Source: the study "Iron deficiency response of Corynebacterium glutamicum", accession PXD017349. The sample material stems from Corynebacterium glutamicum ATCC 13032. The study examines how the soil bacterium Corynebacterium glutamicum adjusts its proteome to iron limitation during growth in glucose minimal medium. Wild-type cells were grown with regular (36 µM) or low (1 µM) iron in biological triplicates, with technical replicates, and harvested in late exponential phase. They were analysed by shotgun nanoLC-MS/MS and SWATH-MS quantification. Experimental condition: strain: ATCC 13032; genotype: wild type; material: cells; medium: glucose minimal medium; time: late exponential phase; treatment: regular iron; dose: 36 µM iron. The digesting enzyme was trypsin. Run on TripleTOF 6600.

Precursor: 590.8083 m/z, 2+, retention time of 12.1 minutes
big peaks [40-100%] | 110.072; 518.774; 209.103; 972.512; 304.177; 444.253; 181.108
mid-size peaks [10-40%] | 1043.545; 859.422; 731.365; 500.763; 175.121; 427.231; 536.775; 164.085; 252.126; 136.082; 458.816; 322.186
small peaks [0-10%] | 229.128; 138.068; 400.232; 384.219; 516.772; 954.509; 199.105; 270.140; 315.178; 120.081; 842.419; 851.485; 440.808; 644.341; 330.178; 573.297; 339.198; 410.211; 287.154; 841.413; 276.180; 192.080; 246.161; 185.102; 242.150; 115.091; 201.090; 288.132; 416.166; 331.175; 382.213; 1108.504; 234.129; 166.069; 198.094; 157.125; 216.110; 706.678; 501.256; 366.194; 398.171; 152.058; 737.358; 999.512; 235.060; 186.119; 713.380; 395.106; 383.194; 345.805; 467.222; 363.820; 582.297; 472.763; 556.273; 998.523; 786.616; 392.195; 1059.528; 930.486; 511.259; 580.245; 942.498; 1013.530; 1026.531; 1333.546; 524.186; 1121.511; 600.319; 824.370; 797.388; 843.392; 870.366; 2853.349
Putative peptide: HALQSAEPTAR (prob. 0.99)
Elemental formula: C49H81N17O17; Monoisotopic mass: 1179.5996 Da; Error: +2.0 ppm; Intensity explained: 59%; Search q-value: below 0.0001; Source protein: Phosphoenolpyruvate carboxylase (ppc, P12880); Position in protein: 162-172; Taxon: Corynebacterium glutamicum
Ions assigned: imm. H 110.072, y1 175.121, a2 181.108, b2 209.103, y2-17 229.128, int(LQ) 242.150, y5^2+ 287.154, b3-18 304.177, b3 322.186, y3-17 330.178, y7^2+ 366.194, y4-17 427.231, y4 444.253, y5-17 556.273, y5 573.297, precursor-17^2+ 582.297, y6 644.341, y7 731.365, b7 737.358, y8-18 841.413, y8 859.422, y9-18 954.509, y9 972.512, y10-17 1026.531, y10 1043.545